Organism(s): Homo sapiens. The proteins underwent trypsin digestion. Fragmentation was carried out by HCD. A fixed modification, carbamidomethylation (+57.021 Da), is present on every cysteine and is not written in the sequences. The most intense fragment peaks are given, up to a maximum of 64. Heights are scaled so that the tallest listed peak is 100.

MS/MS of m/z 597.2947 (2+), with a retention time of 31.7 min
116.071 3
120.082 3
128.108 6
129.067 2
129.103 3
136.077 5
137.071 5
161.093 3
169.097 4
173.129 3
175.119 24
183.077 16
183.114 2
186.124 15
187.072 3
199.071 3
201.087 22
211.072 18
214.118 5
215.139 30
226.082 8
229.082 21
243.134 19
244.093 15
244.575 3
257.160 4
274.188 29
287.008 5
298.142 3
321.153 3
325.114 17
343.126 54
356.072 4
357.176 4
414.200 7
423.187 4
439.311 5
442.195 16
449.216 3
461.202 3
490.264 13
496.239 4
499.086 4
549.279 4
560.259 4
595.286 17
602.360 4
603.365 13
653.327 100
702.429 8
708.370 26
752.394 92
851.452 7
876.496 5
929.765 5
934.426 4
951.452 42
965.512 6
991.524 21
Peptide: (+42.01)-GENVVYSEVR (99%)
Modifications: acetylation on the N-terminus
Monoisotopic mass: 1192.5724 Da
Precursor error: +2.0 ppm
Intensity explained: 60%
Protein: Fc receptor-like protein 5 (FCRL5, Q96RD9)
Taxon: Homo sapiens
Neutral mass: 1192.575 Da
Order not shown by the fragments: G1-E2, S7-E8
Interpreted peaks:
116.071 3 ?
120.082 3 ?
128.108 6 ?
129.067 2 ?
129.103 3 ?
136.077 5 immonium Y
137.071 5 ?
161.093 3 ?
169.097 4 ?
173.129 3 ?
175.119 24 y1
183.077 16 ?
183.114 2 ?
186.124 15 internal NV-CO
187.072 3 ?
199.071 3 ?
201.087 22 a2
211.072 18 b2-H2O
214.118 5 internal NV
215.139 30 ?
226.082 8 internal EN-H2O
229.082 21 b2
243.134 19 ?
244.093 15 internal EN
244.575 3 ?
257.160 4 y2-NH3
274.188 29 y2
287.008 5 ?
298.142 3 ?
321.153 3 ?
325.114 17 b3-H2O
343.126 54 b3
356.072 4 ?
357.176 4 ?
414.200 7 a4
423.187 4 ?
439.311 5 ?
442.195 16 b4
449.216 3 ?
461.202 3 ?
490.264 13 y4
496.239 4 ?
499.086 4 ?
549.279 4 ?
560.259 4 ?
595.286 17 ?
602.360 4 ?
603.365 13 ?
653.327 100 y5
702.429 8 ?
708.370 26 ?
752.394 92 y6
851.452 7 ?
876.496 5 ?
929.765 5 ?
934.426 4 ?
951.452 42 ?
965.512 6 y8
991.524 21 ?